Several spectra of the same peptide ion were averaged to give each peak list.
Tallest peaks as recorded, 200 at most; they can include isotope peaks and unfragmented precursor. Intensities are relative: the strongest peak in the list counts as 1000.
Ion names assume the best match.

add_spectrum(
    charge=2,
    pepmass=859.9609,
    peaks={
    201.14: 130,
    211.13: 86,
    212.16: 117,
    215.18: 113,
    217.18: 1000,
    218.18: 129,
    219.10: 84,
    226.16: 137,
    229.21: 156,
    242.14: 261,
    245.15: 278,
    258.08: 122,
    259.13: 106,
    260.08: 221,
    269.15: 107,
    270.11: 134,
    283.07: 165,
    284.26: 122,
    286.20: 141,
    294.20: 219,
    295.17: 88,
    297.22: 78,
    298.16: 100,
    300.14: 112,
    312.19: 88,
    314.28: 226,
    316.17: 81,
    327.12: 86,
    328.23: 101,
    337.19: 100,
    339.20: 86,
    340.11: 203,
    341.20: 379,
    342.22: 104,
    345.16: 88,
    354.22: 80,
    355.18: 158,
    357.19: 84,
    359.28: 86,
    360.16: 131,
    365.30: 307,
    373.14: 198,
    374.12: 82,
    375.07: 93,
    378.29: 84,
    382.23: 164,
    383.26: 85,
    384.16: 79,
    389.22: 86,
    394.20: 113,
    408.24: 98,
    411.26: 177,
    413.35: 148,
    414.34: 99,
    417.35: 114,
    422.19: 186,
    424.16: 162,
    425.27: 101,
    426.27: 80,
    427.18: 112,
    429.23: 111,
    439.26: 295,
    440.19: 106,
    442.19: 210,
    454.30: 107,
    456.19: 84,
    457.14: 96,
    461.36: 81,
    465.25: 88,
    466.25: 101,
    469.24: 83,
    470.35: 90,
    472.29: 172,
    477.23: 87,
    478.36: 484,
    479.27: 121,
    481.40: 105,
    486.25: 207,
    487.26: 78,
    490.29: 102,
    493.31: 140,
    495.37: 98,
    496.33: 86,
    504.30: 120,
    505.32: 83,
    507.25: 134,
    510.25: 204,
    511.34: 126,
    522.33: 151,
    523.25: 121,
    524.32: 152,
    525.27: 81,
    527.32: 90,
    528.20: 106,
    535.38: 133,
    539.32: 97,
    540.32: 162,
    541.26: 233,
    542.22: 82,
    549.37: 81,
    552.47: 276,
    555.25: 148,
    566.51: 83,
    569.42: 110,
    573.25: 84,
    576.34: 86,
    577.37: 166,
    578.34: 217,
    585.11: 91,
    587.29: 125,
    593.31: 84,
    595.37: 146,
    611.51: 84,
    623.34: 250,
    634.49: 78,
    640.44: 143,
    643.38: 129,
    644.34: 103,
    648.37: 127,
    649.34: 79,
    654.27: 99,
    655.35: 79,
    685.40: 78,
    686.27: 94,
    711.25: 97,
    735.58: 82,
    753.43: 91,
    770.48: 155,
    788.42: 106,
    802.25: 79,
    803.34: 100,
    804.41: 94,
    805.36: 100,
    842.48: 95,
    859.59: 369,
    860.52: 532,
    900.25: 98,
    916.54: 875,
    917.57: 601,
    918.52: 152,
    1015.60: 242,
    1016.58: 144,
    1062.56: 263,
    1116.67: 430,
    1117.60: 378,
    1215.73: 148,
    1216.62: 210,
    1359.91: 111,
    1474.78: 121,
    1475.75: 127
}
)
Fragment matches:
- 217.18: a2
- 245.15: b2
- 294.20: y2
- 360.16: b3
- 365.30: y3
- 389.22: a4
- 417.35: b4
- 478.36: y4
- 479.27: y4 isotope
- 486.25: b5-H2O
- 504.30: b5
- 577.37: y5
- 648.37: y6
- 686.27: b7-H2O
- 803.34: b8
- 842.48: b9-H2O or y8-NH3
- 916.54: y9
- 917.57: y9 isotope
- 1015.60: y10
- 1016.58: y10 isotope
- 1116.67: y11
- 1117.60: y11 isotope
- 1215.73: y12
- 1474.78: y15
- 1475.75: y15 isotope
Top candidate: MIDGSVTVGPNAVLAFK
ID confidence: very high, 99%
Mods: none | Calculated mass: 1717.9073 Da | Explained intensity: 29% | Cleavages seen: 12 of 16 | Protein: L-2-hydroxyglutarate dehydrogenase (lhgD, P37339) | Protein positions: 259-275 | Taxon: Escherichia coli | Order not shown by the fragments: M1-I2, G9-N11, F16-K17

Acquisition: Organism of origin: Escherichia coli. Fragmentation mode: HCD. Low-resolution MS/MS; allow 0.5 m/z on fragment masses.